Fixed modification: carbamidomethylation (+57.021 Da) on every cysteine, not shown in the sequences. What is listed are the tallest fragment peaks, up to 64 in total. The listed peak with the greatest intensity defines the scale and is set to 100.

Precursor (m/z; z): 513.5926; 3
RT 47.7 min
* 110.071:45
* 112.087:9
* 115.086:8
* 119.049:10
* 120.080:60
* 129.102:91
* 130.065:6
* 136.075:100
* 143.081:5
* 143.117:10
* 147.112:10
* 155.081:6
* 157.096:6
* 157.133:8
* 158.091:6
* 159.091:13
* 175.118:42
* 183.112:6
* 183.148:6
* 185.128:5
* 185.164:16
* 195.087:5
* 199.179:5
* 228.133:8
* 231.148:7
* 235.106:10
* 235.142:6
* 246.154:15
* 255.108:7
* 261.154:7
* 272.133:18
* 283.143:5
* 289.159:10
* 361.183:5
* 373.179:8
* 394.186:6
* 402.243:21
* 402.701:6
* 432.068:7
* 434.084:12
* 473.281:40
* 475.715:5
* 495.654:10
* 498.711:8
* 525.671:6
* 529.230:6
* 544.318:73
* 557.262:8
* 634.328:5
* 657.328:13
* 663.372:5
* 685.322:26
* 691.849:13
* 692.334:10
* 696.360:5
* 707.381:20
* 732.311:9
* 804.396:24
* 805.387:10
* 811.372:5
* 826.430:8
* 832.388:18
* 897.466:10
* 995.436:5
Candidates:
  GVDREQFYAAINR 99%
PTMs: none
Chemical formula: C67H103N21O21
Calculated mass: 1537.7637 Da
Mass error: -5.0 ppm
Matched intensity: 67%
Stretches of unproven order: G1-V2, R4-E5
Peak assignments: 112.087 -> imm(R-NH3), 115.086 -> internal-AA-CO, 120.080 -> imm(F), 129.102 -> a2, 136.075 -> imm(Y), 143.081 -> internal-AA, 157.096 -> b2, 157.133 -> internal-AI-CO, 158.091 -> y1-NH3, 175.118 -> y1, 185.128 -> internal-AI, 228.133 -> internal-IN, 235.106 -> internal-YA, 272.133 -> y2-NH3, 289.159 -> y2, 402.243 -> y3, 473.281 -> y4, 529.230 -> internal-DREQ, 544.318 -> y5, 557.262 -> b5, 634.328 -> y10++, 657.328 -> a6, 685.322 -> b6, 691.849 -> y11++, 707.381 -> y6, 804.396 -> a7, 832.388 -> b7

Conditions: The sample was prepared from Nitrospira moscoviensis. Experimental condition: run type: fraction series; strain: M-1; genome: NZ_CP011801.1; material: cells; medium: NOB mineral salts medium with nitrite; setting: membrane bioreactor, steady state; extract: soluble protein fraction, high pH reversed-phase fractionated; fraction: high pH fraction 4. Protease used: trypsin. Measurements were performed with Q Exactive as the instrument.